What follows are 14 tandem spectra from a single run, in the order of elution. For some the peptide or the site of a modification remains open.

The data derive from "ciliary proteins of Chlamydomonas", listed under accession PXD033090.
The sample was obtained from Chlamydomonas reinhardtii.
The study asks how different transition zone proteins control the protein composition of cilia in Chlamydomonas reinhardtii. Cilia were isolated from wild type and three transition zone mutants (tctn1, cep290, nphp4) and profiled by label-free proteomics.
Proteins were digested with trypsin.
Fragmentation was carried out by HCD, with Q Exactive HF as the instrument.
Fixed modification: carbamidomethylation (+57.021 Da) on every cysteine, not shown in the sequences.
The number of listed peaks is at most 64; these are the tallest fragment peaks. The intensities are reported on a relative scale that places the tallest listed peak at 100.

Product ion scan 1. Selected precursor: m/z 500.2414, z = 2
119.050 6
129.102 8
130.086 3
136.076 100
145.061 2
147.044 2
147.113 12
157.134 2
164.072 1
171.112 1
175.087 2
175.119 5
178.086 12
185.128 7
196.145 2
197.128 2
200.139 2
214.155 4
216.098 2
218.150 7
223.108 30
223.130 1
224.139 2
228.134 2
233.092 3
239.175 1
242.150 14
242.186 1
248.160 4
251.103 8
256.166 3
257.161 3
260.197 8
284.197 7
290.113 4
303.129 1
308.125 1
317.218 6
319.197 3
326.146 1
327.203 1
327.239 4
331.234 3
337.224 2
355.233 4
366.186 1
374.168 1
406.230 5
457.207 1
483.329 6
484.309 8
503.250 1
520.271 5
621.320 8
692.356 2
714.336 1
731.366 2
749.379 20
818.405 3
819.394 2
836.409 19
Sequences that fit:
1. YSEESRTK [tentative]
Peak labels:
* 136.076 = imm. Y
* 223.108 = a2
* 749.379 = y6
* 836.409 = y7
* 147.113 = y1
* 251.103 = b2
* 129.102 = y1-H2O
* 248.160 = y2
* 818.405 = y7-H2O
* 233.092 = b2-H2O
* 130.086 = y1-NH3
* 731.366 = y6-H2O
* 366.186 = y6-H2O(2+)

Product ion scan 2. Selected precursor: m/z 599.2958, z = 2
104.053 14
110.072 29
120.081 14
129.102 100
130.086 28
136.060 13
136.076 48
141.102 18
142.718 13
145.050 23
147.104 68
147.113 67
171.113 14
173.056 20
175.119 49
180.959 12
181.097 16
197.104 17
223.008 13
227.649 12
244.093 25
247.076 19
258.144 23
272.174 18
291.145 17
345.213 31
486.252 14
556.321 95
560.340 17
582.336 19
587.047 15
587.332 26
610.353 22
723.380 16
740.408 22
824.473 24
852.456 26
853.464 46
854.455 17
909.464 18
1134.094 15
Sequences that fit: no peptide assigned

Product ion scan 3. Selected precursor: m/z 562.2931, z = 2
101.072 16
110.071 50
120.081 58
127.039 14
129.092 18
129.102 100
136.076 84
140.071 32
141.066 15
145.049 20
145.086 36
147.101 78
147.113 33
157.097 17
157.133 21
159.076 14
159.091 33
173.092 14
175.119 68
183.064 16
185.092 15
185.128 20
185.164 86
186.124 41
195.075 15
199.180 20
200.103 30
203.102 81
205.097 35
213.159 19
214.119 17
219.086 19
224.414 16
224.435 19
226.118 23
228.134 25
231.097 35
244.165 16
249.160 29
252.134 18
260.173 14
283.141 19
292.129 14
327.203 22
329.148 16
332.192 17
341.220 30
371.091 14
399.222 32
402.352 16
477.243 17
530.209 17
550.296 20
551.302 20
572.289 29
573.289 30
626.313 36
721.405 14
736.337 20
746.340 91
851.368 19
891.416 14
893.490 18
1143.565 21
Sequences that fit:
1. TATEGLYGGVR [doubtful]
Peak labels:
* 136.076 = imm. Y
* 175.119 = y1
* 573.289 = b6
* 551.302 = y5
* 736.337 = b7
* 173.092 = b2
* 721.405 = y7

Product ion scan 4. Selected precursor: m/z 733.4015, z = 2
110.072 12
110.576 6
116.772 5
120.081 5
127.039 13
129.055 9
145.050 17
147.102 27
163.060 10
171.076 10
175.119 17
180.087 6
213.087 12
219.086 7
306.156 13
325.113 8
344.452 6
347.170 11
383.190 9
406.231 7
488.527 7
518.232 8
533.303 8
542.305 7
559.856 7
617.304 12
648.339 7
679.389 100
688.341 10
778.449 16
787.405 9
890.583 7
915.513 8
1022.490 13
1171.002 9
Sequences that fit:
1. VAPDPAHVPPPAAAR [fairly confident]
Peak labels:
* 679.389 = y7
* 175.119 = y1
* 778.449 = y8
* 306.156 = int. PAH
* 617.304 = int. PDPAHV
* 213.087 = int. PD
* 110.072 = imm. H
* 688.341 = b7
* 383.190 = b4
* 787.405 = b8
* 915.513 = y9
* 518.232 = int. PDPAH
* 542.305 = y11(2+)
* 648.339 = y13(2+)

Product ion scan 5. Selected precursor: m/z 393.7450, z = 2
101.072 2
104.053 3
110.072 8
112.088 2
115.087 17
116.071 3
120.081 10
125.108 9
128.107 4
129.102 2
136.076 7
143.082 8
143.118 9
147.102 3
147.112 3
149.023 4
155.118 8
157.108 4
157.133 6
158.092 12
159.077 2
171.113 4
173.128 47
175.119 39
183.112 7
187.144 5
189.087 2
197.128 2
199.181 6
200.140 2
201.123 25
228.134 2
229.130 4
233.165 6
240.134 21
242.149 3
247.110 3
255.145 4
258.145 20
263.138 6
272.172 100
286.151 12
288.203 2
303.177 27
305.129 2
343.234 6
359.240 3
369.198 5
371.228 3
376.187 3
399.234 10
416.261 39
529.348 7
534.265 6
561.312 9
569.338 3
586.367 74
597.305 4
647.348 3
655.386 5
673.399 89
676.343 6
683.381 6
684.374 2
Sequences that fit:
1. LSGLLGAR [fairly confident]
Peak labels:
* 673.399 = y7
* 586.367 = y6
* 173.128 = a2
* 175.119 = y1
* 416.261 = y4
* 303.177 = y3
* 201.123 = b2
* 240.134 = b3-H2O
* 258.145 = b3
* 286.151 = y3-NH3
* 158.092 = y1-NH3
* 399.234 = y4-NH3
* 143.118 = int. GL-CO
* 183.112 = b2-H2O
* 529.348 = y5
* 343.234 = a4
* 655.386 = y7-H2O
* 171.113 = int. GL
* 157.108 = y1-H2O
* 229.130 = y2-NH3
* 242.149 = int. LGA
* 569.338 = y6-NH3
* 371.228 = b4
* 112.088 = imm. R-NH3

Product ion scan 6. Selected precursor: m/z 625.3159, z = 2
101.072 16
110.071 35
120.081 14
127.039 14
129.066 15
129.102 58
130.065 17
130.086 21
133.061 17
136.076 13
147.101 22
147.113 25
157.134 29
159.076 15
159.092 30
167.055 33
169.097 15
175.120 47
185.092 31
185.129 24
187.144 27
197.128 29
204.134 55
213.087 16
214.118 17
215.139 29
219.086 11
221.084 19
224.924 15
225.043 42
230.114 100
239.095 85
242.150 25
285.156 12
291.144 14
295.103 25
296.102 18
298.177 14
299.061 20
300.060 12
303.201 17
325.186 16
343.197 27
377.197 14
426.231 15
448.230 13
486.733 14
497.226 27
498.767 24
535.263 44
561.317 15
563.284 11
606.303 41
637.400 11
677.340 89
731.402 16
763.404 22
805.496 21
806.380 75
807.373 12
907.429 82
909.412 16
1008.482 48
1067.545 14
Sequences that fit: unassigned

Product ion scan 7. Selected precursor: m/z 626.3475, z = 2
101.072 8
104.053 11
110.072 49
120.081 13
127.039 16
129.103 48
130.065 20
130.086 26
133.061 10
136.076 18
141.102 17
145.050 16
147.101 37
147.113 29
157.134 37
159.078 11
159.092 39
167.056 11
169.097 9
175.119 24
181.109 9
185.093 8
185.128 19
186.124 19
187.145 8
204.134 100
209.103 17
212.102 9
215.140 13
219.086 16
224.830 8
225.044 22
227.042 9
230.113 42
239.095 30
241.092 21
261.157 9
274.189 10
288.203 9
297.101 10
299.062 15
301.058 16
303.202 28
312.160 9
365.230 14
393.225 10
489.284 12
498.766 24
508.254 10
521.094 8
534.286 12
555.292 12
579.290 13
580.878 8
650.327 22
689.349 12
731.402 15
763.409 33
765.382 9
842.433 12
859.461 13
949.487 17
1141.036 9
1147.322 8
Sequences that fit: no peptide assigned

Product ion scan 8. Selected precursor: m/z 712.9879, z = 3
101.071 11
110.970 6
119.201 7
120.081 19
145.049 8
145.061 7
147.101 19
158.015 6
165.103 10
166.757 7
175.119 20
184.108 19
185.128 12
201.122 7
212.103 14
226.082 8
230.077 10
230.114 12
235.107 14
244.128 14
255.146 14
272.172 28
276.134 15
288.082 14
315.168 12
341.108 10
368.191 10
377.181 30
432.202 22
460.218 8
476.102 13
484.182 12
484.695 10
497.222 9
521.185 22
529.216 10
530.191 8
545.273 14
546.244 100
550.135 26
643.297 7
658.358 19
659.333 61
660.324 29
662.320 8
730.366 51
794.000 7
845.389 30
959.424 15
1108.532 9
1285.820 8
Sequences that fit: not identified

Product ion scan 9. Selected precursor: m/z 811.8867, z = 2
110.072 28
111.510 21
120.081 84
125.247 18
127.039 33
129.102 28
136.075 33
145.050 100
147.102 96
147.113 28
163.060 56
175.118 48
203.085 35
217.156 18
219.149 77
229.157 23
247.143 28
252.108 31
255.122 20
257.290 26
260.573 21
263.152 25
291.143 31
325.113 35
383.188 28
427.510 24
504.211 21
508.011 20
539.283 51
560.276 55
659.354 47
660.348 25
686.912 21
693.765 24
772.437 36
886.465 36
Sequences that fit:
1. FVNDCTNLVQEQR [fairly confident]
Peak labels:
* 120.081 = imm. F
* 219.149 = a2
* 560.276 = y4
* 175.118 = y1
* 659.354 = y5
* 886.465 = y7
* 772.437 = y6
* 247.143 = b2

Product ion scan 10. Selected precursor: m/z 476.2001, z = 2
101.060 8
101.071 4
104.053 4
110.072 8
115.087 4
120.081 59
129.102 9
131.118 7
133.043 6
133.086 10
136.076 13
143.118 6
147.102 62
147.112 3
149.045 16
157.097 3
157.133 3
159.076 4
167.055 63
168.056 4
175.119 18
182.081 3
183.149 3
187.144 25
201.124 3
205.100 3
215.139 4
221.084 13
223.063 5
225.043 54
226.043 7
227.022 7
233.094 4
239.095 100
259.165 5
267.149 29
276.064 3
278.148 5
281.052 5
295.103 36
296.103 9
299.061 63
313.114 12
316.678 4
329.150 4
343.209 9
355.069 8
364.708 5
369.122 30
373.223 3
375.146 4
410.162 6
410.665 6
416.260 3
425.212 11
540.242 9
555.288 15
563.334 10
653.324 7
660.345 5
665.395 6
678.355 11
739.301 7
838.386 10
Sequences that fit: none found

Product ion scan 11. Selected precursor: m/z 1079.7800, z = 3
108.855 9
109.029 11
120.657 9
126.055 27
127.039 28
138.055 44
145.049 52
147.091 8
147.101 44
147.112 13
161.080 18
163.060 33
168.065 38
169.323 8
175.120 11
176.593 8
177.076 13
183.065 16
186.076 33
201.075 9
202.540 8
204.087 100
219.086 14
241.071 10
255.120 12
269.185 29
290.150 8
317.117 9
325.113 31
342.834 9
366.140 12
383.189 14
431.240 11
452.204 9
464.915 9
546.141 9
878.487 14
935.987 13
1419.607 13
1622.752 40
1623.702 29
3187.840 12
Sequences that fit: no reliable match

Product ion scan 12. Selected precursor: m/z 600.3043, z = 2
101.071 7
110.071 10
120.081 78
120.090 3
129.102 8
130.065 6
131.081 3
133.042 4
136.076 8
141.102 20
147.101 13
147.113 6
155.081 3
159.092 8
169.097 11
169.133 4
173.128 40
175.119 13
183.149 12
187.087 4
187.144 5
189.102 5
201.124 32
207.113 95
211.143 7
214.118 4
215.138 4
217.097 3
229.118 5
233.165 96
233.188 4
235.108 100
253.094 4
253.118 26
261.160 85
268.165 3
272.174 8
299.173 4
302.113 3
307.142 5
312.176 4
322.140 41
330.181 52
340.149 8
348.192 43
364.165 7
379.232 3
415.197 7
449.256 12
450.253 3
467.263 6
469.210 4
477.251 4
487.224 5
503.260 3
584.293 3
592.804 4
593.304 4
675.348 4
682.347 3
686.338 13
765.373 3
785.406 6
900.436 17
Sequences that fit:
1. LWDVGSVMHR [tentative]
Peak labels:
* 900.436 = y8
* 686.338 = y6
* 175.119 = y1
* 110.071 = imm. H
* 159.092 = imm. W
* 272.174 = a2
* 415.197 = b3
* 785.406 = y7
* 312.176 = y2

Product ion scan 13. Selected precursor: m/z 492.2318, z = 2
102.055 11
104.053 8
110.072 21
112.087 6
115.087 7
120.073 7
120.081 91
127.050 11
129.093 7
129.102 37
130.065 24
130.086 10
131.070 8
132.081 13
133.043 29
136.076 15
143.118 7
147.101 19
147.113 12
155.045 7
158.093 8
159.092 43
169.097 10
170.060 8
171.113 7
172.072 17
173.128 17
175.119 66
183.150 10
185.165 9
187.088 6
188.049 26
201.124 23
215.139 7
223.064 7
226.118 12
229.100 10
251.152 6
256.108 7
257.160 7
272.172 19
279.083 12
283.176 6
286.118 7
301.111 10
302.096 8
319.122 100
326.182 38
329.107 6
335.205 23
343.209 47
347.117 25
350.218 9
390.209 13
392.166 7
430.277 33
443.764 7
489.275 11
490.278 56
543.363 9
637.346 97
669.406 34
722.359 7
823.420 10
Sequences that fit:
1. CWFFPAR [fairly confident]
Peak labels:
* 319.122 = a2
* 637.346 = y5
* 120.081 = imm. F
* 175.119 = y1
* 490.278 = y4
* 343.209 = y3
* 159.092 = imm. W
* 326.182 = y3-NH3
* 133.043 = a1
* 347.117 = b2
* 169.097 = int. PA
* 823.420 = y6
* 158.093 = y1-NH3
* 112.087 = imm. R-NH3
* 329.107 = b2-H2O

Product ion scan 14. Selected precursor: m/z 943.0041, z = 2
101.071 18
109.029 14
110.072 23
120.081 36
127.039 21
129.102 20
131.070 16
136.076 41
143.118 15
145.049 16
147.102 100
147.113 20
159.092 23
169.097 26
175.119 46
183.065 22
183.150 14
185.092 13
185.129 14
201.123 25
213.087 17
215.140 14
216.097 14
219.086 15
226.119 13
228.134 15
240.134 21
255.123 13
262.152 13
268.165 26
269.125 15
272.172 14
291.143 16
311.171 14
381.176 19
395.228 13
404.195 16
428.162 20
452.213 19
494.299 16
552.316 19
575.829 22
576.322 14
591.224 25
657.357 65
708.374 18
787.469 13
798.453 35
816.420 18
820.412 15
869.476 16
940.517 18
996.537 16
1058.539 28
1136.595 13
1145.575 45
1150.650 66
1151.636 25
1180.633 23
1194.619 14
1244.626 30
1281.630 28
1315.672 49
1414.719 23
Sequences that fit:
1. GGTIAAVAVSGGGPGMAALTAR [fairly confident]
Peak labels:
* 1315.672 = y15
* 175.119 = y1
* 1145.575 = y13
* 1244.626 = y14
* 1058.539 = y12
* 552.316 = b7-H2O
* 869.476 = y9-H2O
* 216.097 = b3
* 311.171 = b4-H2O